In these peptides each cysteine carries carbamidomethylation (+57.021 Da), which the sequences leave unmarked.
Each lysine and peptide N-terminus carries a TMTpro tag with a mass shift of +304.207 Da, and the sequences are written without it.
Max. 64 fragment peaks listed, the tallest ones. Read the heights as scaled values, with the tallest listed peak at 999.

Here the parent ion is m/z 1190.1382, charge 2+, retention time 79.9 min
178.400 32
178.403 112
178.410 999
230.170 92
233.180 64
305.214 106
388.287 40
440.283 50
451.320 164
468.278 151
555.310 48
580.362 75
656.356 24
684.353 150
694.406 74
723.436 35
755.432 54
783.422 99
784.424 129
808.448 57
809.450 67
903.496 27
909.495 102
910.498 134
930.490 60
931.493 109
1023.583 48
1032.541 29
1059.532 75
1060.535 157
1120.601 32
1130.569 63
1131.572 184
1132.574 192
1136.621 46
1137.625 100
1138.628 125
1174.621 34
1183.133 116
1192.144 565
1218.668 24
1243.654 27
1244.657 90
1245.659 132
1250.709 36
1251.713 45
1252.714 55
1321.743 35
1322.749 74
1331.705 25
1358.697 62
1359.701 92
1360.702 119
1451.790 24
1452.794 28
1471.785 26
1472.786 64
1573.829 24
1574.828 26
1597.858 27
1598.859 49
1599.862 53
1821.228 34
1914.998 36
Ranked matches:
* YSEVFEAINITNNEK [99%]
Molecular formula: C94[13C]14H169N21[15N]4O34
Share of listed intensity explained: 23%
Bonds covered: 13 of 14
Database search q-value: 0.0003
Order taken from the database: N9-I10
Annotation:
305.214	tag ion
440.283	a1
451.320	y1
468.278	b1
555.310	b2
580.362	y2
656.356	a3
684.353	b3
694.406	y3
783.422	b4
808.448	y4
909.495	y5
930.490	b5
1059.532	b6
1130.569	b7
1136.621	y7
1243.654	b8

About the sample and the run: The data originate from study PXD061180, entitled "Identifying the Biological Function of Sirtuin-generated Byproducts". The sample was sourced from Homo sapiens. Proteins were proteolysed with trypsin. Fragment spectra were generated by HCD and measured on Orbitrap Fusion Lumos.